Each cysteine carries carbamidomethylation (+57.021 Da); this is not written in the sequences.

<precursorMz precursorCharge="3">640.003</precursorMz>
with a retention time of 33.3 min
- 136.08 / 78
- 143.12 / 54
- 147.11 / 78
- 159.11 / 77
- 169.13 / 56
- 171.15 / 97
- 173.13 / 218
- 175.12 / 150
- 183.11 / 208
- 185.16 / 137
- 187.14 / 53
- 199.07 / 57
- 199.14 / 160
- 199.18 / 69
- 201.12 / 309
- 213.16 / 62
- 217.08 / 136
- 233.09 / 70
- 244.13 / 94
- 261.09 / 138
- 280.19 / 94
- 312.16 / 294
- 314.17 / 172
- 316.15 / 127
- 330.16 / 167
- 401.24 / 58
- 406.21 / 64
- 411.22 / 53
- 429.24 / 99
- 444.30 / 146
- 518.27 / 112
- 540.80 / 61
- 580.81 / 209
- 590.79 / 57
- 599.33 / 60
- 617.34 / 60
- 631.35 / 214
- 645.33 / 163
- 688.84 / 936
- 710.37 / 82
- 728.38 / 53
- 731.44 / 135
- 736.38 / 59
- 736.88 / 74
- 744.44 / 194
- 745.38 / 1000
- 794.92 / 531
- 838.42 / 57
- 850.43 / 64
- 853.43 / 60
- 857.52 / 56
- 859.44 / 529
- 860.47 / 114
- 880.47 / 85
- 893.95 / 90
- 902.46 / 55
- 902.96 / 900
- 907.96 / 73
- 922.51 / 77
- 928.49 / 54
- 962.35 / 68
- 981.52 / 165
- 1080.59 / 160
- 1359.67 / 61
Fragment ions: 175.12 = y1 +R, 444.30 = y3 +LR, 580.81 = y10(2+), 645.33 = y11(2+) +E, 688.84 = y12(2+) +S, 794.92 = y14(2+) +VI, 859.44 = y15(2+) +E, 902.96 = y16(2+) +S, 201.12 = b2 +IS, 330.16 = b3 +E, 429.24 = b4 +V, 1359.67 = b13, 599.33 = y5-NH3, 928.49 = y8-NH3, 736.38 = y13-H2O(2+), 850.43 = y15-H2O(2+), 893.95 = y16-H2O(2+), 183.11 = b2-H2O, 312.16 = b3-H2O, 411.22 = b4-H2O, 173.13 = a2, 401.24 = a4, 185.16 = internal VI-CO, 199.07 = internal SE-H2O, 213.16 = internal VI, 217.08 = internal SE, 316.15 = internal SEV, 736.88 = y13-H2O(2+)+i
Best candidate: ISEVISESQTVEGDLRR (prob. 98%)
Modified residues: none
Formula: C79H136N24O31
Share of listed intensity explained: 58%
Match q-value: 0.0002
Protein: Small ribosomal subunit protein uS13 (rpsM, B0MGW1)
Order not fixed by the main ion series: S8-G13, L15-R16
Likely co-fragmented peptide: AAADAM(+15.99)QDGDVILLQNTR, 3+, precursor 639.98. Ions: 518.27 = y4, 631.35 = y5, 857.52 = y7, 962.35 = b10

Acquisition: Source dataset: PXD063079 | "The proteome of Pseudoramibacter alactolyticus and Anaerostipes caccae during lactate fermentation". The study covers Anaerostipes caccae and Pseudoramibacter alactolyticus. Experimental condition: material: cells; time: mid-exponential phase. Digestion protease: trypsin. MS2 spectra: HCD, acquired on Q Exactive.